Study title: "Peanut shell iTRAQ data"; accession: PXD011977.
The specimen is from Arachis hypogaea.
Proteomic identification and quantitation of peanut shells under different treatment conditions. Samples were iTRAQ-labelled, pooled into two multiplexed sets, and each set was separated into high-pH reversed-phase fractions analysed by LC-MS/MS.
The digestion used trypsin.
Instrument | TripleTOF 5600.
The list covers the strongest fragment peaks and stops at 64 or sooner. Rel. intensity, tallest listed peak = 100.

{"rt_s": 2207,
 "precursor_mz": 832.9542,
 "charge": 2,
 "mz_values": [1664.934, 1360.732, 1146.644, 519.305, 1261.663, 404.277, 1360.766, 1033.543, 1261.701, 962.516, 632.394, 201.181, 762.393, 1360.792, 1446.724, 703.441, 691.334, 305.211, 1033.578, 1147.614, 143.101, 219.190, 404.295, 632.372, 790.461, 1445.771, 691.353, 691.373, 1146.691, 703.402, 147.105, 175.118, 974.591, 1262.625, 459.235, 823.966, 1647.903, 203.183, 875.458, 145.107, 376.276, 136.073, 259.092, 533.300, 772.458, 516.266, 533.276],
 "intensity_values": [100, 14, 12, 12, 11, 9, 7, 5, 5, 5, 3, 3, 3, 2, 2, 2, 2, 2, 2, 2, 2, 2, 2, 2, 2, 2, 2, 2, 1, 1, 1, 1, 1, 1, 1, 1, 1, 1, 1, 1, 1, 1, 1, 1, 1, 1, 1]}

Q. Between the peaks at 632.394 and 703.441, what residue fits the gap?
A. Measured gap 71.047 versus residue mass 71.037: a match to alanine (A).

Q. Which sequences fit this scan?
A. [+304.2054]-VDLASLAGTGPFGR
Match confidence: secure, 99%

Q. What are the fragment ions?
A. 175.118: y1+, 305.211: cleaved tag, 404.277: b1+, 459.235: y4-NH3+, 516.266: y5-NH3+, 519.305: b2+, 533.276: y5+, 632.394: b3+, 691.353: y7+, 703.441: b4+, 762.393: y8+, 772.458: b5-H2O+, 790.461: b5+, 823.966: precursor-H2O++, 875.458: y9+, 962.516: y10+, 974.591: b7+, 1033.543: y11+, 1146.644: y12+, 1261.663: y13+, 1664.934: precursor+

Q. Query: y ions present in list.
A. y1, y5, y7, y8, y9, y10, y11, y12 and y13.

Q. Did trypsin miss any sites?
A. Missed cleavages: none.

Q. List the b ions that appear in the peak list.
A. b1, b2, b3, b4, b5 and b7.

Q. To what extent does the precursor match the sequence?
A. m/z (calc) = 832.9673; error = -15.7 ppm.